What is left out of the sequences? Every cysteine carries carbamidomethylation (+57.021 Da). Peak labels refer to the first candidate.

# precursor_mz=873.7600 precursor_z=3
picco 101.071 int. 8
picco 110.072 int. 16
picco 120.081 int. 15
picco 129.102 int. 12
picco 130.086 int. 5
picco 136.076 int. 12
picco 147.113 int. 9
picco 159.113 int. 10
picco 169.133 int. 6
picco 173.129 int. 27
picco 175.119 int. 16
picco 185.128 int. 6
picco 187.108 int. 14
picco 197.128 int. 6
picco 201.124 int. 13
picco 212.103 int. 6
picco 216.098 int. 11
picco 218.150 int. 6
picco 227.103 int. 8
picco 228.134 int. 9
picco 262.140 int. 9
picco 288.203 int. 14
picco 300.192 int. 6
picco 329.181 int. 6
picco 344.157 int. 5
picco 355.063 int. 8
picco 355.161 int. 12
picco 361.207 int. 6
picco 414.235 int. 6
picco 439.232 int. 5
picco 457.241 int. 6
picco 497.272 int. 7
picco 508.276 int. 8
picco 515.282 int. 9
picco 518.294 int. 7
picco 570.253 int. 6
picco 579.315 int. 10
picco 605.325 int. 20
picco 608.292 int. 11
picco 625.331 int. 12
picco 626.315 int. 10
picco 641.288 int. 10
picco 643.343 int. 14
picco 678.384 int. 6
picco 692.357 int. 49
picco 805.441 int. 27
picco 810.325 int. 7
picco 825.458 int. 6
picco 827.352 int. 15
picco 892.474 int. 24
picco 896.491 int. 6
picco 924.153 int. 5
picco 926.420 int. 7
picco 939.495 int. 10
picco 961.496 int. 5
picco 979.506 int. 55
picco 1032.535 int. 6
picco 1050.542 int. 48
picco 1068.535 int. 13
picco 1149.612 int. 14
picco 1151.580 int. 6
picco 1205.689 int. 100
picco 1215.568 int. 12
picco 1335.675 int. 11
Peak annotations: 175.119 [y1] | 288.203 [y2] | 518.294 [y4] | 605.325 [y5] | 692.357 [y6] | 805.441 [y7] | 892.474 [y8] | 979.506 [y9] | 1050.542 [y10] | 1149.612 [y11] | 1335.675 [y13] | 187.108 [b2] | 300.192 [b3] | 414.235 [b4] | 515.282 [b5] | 643.343 [b6] | 961.496 [y9-H2O] | 1032.535 [y10-H2O] | 497.272 [b5-H2O] | 625.331 [b6-H2O] | 626.315 [b6-NH3] | 159.113 [a2] | 173.129 [int(SL-CO)] | 201.124 [int(SL)] | 216.098 [int(NT)] | 227.103 [int(PE)] | 228.134 [int(LN)] | 329.181 [int(LNT)] | 344.157 [int(NTQ)] | 355.161 [int(QPE)] | 457.241 [int(LNTQ)] | 101.071 [imm(Q)]
Rank 1: SVLNTQPEQTN(deam)AGEVASSLSSTEIR
Posterior probability: 55%
Competing matches: SVLNTQPEQ(deam)TNAGEVASSLSSTEIR - 40%
The peaks do not settle the modification site.
Source protein: Histone-lysine N-methyltransferase NSD3 (NSD3, Q9BZ95)
Position in protein: 424-448
Organism: Homo sapiens
Observed mass: 2618.258 Da

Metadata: organism=Homo sapiens. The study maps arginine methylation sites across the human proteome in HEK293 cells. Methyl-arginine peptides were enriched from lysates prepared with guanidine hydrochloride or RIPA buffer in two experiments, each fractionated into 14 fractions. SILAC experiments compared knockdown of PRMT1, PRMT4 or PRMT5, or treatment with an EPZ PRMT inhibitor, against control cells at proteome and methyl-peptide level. Digestion: trypsin. Peptide fragmentation: HCD.